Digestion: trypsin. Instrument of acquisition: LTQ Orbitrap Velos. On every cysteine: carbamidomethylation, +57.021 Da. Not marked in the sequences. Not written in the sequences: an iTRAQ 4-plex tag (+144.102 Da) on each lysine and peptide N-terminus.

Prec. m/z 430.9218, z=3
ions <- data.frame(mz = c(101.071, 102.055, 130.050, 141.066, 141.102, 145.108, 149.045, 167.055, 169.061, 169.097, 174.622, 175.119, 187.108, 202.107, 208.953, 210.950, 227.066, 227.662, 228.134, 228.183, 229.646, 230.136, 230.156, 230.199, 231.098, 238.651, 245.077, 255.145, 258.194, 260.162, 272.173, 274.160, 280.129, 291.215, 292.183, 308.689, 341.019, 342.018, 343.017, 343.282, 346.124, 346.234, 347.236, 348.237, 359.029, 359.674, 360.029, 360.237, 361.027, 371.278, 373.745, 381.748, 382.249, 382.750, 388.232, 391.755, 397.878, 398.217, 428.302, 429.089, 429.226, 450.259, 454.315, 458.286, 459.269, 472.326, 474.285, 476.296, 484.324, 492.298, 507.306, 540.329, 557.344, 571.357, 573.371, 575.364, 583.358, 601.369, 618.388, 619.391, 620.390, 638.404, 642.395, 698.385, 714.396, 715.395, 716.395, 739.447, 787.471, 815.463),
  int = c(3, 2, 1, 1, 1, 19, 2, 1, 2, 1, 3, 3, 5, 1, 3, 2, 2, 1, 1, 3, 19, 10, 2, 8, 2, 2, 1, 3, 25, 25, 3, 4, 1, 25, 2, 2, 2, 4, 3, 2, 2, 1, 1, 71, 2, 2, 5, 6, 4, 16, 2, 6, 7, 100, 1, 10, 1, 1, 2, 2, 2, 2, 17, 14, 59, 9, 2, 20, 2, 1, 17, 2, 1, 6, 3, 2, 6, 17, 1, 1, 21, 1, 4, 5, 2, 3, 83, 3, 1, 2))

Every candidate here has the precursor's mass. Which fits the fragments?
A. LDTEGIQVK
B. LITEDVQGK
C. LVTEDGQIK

Choose B, LITEDVQGK. How many b and y ions match? 3 for A, 12 for B and 2 for C.

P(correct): 99%
Peaks accounted for: 101.071 = immonium Q | 102.055 = immonium E | 145.108 = intact tag | 174.622 = y2++ | 227.066 = int(ED-H2O) | 228.134 = int(VQ) | 230.136 = y3-NH3++ | 230.199 = a1 | 231.098 = int(TE) | 238.651 = y3++ | 245.077 = int(ED) | 258.194 = b1 | 291.215 = y1 | 343.282 = a2 | 346.124 = int(TED) | 348.237 = y2 | 371.278 = b2 | 454.315 = b3-H2O | 458.286 = y3-H2O | 459.269 = y3-NH3 | 472.326 = b3 | 476.296 = y3 | 573.371 = a4 | 575.364 = y4 | 583.358 = b4-H2O | 601.369 = b4 | 698.385 = b5-H2O | 716.395 = b5 | 787.471 = a6 | 815.463 = b6